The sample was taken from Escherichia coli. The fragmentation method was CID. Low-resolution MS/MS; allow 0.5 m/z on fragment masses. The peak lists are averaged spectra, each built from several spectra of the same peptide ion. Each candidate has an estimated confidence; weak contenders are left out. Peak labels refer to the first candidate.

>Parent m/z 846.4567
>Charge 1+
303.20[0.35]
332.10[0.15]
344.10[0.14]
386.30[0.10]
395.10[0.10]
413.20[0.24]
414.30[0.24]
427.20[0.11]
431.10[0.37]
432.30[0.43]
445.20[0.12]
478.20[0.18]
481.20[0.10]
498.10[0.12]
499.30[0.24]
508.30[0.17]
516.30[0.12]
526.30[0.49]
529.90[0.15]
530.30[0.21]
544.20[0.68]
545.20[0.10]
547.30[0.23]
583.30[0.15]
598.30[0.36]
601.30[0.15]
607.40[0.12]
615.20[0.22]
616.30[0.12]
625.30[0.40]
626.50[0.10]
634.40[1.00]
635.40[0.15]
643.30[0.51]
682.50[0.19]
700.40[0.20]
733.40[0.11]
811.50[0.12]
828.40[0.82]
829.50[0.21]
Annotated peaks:
303.20  y3
414.30  y4-H2O
432.30  y4
516.30  a5
526.30  b5-H2O
530.30  y5-NH3
544.20  b5
545.20  b5 13C
547.30  y5
625.30  b6-H2O
634.40  y6
635.40  y6 13C
643.30  b6
700.40  b7
733.40  y7
828.40  prec-H2O
Best match: LVSDEVGK (0.99)
Mods: none
Monoisotopic mass: 845.4494 Da
Species: Escherichia coli